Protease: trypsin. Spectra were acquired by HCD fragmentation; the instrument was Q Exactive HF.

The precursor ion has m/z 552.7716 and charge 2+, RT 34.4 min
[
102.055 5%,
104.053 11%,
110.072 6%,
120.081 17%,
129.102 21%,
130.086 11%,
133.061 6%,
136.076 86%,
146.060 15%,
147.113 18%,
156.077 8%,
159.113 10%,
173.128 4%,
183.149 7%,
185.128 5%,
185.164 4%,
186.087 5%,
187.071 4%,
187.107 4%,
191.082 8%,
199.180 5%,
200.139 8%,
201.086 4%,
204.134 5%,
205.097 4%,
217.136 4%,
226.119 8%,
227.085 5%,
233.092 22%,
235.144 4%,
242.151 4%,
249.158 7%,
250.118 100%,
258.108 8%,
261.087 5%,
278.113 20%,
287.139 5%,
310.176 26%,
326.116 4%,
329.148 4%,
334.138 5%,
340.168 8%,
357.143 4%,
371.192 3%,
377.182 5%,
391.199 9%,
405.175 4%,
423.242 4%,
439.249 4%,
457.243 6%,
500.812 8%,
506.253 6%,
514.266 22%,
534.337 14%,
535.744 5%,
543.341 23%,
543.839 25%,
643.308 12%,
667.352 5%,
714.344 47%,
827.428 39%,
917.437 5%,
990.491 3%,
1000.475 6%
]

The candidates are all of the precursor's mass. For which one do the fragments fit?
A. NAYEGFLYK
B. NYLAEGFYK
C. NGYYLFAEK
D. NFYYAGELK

The answer is B.

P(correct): 99%
Matched peaks: 147.11: y1, 310.18: y2, 457.24: y3, 514.27: y4, 643.31: y5, 714.34: y6, 827.43: y7, 990.49: y8, 278.11: b2, 391.20: b3, 129.10: y1-H2O, 130.09: y1-NH3, 261.09: b2-NH3, 250.12: a2, 185.13: internal LA, 187.07: internal EG, 201.09: internal AE, 205.10: internal GF, 258.11: internal AEG, 334.14: internal EGF, 371.19: internal LAEG, 405.18: internal AEGF, 102.06: imm(E), 120.08: imm(F), 136.08: imm(Y)